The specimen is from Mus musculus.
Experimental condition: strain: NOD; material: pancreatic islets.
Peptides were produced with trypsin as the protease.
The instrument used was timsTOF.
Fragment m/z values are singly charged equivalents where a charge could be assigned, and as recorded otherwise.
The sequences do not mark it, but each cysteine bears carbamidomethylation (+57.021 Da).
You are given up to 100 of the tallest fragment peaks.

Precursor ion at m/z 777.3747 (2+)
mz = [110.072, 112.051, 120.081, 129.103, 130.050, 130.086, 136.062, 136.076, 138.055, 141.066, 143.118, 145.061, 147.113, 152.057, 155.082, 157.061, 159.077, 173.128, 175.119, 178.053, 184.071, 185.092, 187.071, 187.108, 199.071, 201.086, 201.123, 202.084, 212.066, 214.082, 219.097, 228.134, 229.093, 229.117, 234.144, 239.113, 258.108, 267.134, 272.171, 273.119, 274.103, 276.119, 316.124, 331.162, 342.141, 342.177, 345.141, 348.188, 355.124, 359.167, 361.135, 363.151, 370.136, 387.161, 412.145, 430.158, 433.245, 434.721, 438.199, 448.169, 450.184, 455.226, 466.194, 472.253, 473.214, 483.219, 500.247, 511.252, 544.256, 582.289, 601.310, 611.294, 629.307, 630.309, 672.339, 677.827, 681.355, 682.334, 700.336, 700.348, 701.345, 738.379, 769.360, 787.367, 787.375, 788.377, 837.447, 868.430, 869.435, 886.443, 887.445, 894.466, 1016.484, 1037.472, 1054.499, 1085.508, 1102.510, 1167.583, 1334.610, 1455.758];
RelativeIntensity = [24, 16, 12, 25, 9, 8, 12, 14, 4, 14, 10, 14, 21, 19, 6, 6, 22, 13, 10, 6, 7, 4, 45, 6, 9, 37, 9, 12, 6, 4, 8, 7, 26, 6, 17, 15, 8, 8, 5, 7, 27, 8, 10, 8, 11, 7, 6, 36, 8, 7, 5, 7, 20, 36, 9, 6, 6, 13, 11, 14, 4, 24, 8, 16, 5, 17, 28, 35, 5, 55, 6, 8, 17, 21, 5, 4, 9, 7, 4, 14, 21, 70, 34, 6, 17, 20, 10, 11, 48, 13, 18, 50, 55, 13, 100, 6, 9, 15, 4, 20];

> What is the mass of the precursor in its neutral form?
Evaluating 2 × (m/z − 1.00728) gives 1552.735 Da.

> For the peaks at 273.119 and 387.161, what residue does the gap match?
Gap: 114.042 | Match: asparagine (N) | Residue mass: 114.043

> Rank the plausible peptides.
  ASNNICGVGVAYNSK | almost certain, 99%

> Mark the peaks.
{"y1 +K": 147.113, "y2 +S": 234.144, "y3 +N": 348.188, "y4 +Y": 511.252, "y5 +A": 582.289, "y6 +V": 681.355, "y7 +G": 738.379, "y8 +V": 837.447, "y9 +G": 894.466, "y10 +C": 1054.499, "y11 +I": 1167.583, "b2 +AS": 159.077, "b3 +N": 273.119, "b4 +N": 387.161, "b5 +I": 500.247, "y1-H2O": 129.103, "y1-NH3": 130.086, "y3-NH3": 331.162, "y10-NH3": 1037.472, "b2-H2O": 141.066, "b4-NH3": 370.136, "b5-NH3": 483.219, "a4": 359.167, "a5": 472.253, "internal GVA": 228.134, "internal SNN": 316.124, "internal NNI": 342.177, "imm Y": 136.076}